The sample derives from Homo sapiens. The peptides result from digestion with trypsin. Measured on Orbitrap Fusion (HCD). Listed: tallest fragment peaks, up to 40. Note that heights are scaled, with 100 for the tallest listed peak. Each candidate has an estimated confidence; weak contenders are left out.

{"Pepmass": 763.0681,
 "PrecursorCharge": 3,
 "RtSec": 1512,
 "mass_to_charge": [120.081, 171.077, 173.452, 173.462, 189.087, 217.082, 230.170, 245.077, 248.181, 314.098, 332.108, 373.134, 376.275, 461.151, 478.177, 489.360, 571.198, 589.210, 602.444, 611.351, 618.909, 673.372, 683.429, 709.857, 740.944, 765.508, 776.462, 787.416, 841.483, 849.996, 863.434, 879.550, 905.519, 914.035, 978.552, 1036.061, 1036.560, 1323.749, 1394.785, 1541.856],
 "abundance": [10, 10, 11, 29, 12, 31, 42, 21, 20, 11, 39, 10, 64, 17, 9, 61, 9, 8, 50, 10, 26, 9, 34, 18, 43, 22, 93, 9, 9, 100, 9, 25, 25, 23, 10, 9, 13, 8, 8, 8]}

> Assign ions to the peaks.
ion	m/z
y1 +K(+229.16)	376.275
y2 +I	489.360
y3 +L	602.444
y4 +Y	765.508
y5 +N	879.550
y6^2 +K(+229.16)	618.909
y7^2 +E	683.429
y8^2 +D	740.944
y9^2 +A	776.462
y10^2 +F	849.996
y12^2 +EQ	978.552
y13^2 +D	1036.061
b2 +TD	217.082
b3 +D	332.108
b4 +E	461.151
b5 +Q	589.210
y10-NH3^2	841.483
y11-NH3^2	905.519
b3-H2O	314.098
b5-H2O	571.198
a2	189.087
internal-DE	245.077
internal-DEQ	373.134
internal-ADEK(+229.16)	673.372
imm F	120.081
whole tag	230.170
y13^2 M+1	1036.560

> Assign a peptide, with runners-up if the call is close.
TDDEQFADEK(+229.16)NYLIK(+229.16) (confident)

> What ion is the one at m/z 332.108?
m/z: 332.108 | Ion: b3 | Description: the first 3 residues (TDD), charge 1+

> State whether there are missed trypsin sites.
1: after K10.

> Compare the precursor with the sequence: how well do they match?
Theoretical m/z 763.0668; mass error +1.7 ppm.